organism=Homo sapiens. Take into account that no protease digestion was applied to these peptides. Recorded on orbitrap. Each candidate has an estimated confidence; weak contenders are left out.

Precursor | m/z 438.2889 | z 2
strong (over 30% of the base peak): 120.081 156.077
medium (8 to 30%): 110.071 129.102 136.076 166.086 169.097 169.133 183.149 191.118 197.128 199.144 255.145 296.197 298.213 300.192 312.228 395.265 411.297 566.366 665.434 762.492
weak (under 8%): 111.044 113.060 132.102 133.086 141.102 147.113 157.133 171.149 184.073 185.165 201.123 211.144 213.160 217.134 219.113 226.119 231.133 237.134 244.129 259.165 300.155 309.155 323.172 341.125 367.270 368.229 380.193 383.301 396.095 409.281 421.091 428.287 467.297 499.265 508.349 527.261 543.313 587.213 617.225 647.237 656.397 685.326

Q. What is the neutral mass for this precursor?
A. M = (m/z − 1.00728) × 2 = 874.563 Da.

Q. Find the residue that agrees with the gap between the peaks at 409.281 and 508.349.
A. The difference is 99.068, which corresponds to valine (V), residue mass 99.068.

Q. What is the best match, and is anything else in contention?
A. LPVVVIVH - 0.99

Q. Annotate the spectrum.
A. y(1) 156.077 | y(2) 255.145 | y(3) 368.229 | y(4) 467.297 | y(5) 566.366 | y(6) 665.434 | y(7) 762.492 | b(2) 211.144 | b(4) 409.281 | b(5) 508.349 | y(2)-H2O 237.134 | a(2) 183.149 | internal PVV 296.197 | internal VVV 298.213 | internal VVI 312.228 | internal PVVV 395.265 | internal VVVI 411.297 | imm H 110.071